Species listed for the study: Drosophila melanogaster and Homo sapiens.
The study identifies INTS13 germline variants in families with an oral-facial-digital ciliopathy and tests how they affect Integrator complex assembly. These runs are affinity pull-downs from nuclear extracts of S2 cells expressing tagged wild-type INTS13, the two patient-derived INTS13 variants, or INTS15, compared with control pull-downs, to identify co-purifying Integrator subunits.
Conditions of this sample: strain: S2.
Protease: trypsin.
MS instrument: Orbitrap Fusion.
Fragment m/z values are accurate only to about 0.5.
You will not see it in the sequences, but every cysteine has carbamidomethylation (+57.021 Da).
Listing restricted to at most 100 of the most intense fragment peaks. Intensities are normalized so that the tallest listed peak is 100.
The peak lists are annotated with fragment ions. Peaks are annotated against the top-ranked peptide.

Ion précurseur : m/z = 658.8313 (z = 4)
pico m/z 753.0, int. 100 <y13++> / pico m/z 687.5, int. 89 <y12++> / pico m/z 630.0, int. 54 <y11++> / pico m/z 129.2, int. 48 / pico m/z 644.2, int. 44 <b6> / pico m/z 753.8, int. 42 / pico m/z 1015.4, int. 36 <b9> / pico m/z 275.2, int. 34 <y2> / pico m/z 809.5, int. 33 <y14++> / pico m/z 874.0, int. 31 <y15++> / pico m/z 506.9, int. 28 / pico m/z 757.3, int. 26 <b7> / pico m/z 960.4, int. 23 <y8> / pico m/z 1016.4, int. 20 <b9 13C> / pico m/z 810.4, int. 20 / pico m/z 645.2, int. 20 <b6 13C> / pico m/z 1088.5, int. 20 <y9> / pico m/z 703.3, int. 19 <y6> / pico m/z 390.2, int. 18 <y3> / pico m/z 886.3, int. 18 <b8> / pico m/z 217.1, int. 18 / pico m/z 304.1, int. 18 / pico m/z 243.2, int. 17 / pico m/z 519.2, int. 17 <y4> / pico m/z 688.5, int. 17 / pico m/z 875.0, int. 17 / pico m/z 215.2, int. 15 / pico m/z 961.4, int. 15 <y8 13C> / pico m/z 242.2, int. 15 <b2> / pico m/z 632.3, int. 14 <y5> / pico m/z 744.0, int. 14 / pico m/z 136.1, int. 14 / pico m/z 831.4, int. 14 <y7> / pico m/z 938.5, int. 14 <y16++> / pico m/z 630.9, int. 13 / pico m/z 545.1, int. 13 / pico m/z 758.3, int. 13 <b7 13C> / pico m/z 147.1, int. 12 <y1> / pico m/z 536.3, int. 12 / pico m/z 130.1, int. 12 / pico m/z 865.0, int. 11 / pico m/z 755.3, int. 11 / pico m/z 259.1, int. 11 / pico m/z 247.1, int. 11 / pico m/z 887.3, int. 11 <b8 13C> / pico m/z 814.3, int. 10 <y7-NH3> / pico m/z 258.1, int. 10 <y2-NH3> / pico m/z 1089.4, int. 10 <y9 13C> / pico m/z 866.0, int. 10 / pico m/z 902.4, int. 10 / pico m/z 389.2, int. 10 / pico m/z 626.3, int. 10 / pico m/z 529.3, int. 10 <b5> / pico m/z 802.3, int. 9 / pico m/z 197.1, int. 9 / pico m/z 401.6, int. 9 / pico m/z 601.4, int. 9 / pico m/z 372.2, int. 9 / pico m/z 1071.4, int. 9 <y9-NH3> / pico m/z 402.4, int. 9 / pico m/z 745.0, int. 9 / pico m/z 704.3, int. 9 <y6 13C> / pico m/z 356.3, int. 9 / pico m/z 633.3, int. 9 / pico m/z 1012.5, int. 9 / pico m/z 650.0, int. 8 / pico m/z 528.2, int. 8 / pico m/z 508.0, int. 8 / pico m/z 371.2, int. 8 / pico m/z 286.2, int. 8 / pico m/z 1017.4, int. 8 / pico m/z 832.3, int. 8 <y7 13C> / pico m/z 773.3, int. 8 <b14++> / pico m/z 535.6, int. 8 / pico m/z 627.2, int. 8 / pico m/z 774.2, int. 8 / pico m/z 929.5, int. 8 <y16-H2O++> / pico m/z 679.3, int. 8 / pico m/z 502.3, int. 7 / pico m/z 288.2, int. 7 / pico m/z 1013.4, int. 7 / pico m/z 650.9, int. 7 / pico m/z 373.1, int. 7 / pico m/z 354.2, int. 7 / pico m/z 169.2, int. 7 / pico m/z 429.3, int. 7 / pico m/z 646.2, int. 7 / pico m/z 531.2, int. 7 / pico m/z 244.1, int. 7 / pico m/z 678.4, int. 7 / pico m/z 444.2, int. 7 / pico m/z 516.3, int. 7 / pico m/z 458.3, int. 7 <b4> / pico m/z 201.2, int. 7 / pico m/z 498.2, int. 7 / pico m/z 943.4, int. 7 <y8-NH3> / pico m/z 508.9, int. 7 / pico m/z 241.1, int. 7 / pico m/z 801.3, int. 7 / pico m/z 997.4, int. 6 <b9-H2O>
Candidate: IKSEADLEEIMDGLQEQALEDKK
Match probability: 99%
Other candidates: none
Modified residues: none
Mass error: +0.4 ppm
Intensity explained: 54%
Cleavages seen: 19 of 22
Source protein: Smrter, isoform G (Smr, M9PGZ8)
Protein's organism: Drosophila melanogaster
Residues whose order the peaks leave open: I1-K2, S3-E4, G13-L14